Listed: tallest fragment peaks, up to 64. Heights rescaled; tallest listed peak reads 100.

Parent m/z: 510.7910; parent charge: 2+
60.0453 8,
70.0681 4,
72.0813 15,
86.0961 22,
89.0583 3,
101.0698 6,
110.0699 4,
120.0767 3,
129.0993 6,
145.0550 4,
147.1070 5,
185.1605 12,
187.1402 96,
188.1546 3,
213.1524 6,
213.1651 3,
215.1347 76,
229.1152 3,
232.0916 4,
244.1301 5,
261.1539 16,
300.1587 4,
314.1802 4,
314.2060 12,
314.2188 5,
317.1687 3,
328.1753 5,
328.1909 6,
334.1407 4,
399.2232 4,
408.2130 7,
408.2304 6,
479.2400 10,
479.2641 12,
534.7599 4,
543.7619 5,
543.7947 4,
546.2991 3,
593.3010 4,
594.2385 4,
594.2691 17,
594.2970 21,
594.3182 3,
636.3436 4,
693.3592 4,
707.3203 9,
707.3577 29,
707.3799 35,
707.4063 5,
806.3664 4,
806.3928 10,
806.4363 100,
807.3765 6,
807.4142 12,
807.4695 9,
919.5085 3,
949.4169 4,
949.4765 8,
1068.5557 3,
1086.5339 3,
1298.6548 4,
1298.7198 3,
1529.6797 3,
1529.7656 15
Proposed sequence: TLVLDAFNK
Estimated probability: 99%
Modified residues: none
Calculated monoisotopic mass: 1019.5651 Da
Mass error: +2.3 ppm
Matched intensity: 62%
Bond coverage: 8 of 8
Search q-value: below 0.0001
Source protein: DUF948 domain-containing protein (Lreu_0547, A5VIZ1)
Protein positions: 123-131
Protein's organism: Limosilactobacillus reuteri
Residues whose order the peaks leave open: none
Interpreted peaks: y(1) 147.11, y(2) 261.15, y(3) 408.23, y(4) 479.26, y(5) 594.30, y(6) 707.38, y(7) 806.44, y(8) 919.51, b(2) 215.13, b(3) 314.21, y(1)-H2O 129.10, y(2)-NH3 244.13, a(2) 187.14, internal LD 229.12, internal LDA 300.16, internal VLD 328.19, internal DAF 334.14, internal VLDA 399.22, V immonium 72.08, L/I immonium 86.10

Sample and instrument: The study characterizes membrane vesicles shed by Lactobacillus species and compares the protein content of purified vesicles with that of the producing cell pellets. Vesicles and pellets were harvested at 60 h from anaerobic MRS cultures in biological triplicate and analysed by shotgun proteomics. Sample details: organism: Lactobacillus reuteri; strain: ATCC 23272; material: cell pellet; time: 60 h growth; medium: MRS broth, anaerobic. The peptides result from digestion with trypsin. The instrument used was TripleTOF 5600.